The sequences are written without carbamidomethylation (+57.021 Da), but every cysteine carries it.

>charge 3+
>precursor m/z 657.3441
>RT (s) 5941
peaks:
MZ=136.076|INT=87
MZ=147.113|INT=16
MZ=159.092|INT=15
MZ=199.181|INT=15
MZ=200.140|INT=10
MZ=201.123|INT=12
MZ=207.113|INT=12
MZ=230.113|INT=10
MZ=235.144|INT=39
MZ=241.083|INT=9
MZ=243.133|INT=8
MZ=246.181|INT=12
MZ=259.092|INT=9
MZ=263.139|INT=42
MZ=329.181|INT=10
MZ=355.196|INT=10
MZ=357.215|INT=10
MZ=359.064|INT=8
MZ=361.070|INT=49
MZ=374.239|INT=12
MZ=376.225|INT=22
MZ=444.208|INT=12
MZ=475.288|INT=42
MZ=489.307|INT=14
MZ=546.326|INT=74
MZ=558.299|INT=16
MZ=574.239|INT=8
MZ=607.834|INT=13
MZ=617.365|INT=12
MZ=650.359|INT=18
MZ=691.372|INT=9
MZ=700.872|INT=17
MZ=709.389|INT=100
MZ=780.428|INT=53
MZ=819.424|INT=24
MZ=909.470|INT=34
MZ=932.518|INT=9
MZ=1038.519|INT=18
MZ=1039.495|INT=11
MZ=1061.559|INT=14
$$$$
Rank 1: YVILQSDLEEAYATQVK
Confidence: 0.99
Theoretical neutral mass: 1969.0044 Da; Matched intensity: 78%; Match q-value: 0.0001; Organism: Saccharomyces cerevisiae; Observed mass: 1969.010 Da; Order taken from the database: Y1-V2, S6-D7
Peak annotations: Imm-Y 136.076, y1+ 147.113, internal TQ 230.113, a2+ 235.144, internal EE-H2O 241.083, internal LE 243.133, y2+ 246.181, internal EE 259.092, b2+ 263.139, internal LQS 329.181, y6++ 355.196, y3-NH3+ 357.215, y3+ 374.239, b3+ 376.225, internal LQSD 444.208, y4+ 475.288, b4+ 489.307, y5+ 546.326, b5+ 617.365, y6-H2O+ 691.372, y6+ 709.389, y7+ 780.428, b7+ 819.424, y8+ 909.470, b8+ 932.518, y9+ 1038.519, b9+ 1061.559

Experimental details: The biological source of the sample is Saccharomyces cerevisiae. Recorded for this sample: treatment: anti-FLAG pull-down (bait Xrn1-FLAG); extract: SDS-PAGE in-gel tryptic digest. Enzyme used for proteolysis: trypsin. Run on Q Exactive, fragmented with HCD.